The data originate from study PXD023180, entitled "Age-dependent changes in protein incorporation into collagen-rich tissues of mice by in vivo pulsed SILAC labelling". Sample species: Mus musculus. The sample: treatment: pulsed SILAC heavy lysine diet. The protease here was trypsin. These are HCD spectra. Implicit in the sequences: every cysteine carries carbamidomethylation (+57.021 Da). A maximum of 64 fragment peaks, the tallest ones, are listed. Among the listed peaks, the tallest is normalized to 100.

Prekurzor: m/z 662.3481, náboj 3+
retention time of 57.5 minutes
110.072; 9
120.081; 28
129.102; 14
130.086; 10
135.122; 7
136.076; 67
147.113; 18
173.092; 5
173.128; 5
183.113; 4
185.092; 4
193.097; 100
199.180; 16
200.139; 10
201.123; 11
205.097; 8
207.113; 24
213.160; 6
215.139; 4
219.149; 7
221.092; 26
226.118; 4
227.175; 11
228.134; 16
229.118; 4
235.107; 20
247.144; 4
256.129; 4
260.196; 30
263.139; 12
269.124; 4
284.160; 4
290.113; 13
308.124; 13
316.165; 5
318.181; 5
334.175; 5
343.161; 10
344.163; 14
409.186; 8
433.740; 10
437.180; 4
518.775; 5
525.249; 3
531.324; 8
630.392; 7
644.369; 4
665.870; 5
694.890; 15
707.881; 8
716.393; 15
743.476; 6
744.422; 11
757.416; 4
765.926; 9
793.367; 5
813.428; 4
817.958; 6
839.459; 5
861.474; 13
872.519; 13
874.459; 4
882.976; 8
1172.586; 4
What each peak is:
147.11 → y1
260.20 → y2
531.32 → y4
630.39 → y5
743.48 → y6
872.52 → y7
665.87 → y11²⁺
716.39 → y12²⁺
765.93 → y13²⁺
839.46 → y14²⁺
882.98 → y15²⁺
221.09 → b2
308.12 → b3
129.10 → y1-H2O
130.09 → y1-NH3
707.88 → y12-NH3²⁺
757.42 → y13-NH3²⁺
874.46 → y15-NH3²⁺
290.11 → b3-H2O
437.18 → b4-H2O
193.10 → a2
173.09 → internal-TA
173.13 → internal-VT-CO
183.11 → internal-VT-H2O
201.12 → internal-VT
207.11 → internal-SF-CO
213.16 → internal-IV
219.15 → internal-FV-CO
229.12 → internal-DI
235.11 → internal-SF
247.14 → internal-FV
316.17 → internal-SFV-H2O
334.18 → internal-SFV
120.08 → immonium F
136.08 → immonium Y
Suggested sequence: GYSFVTTAER(+0.98)EIVRDIK
Assignment confidence: 80%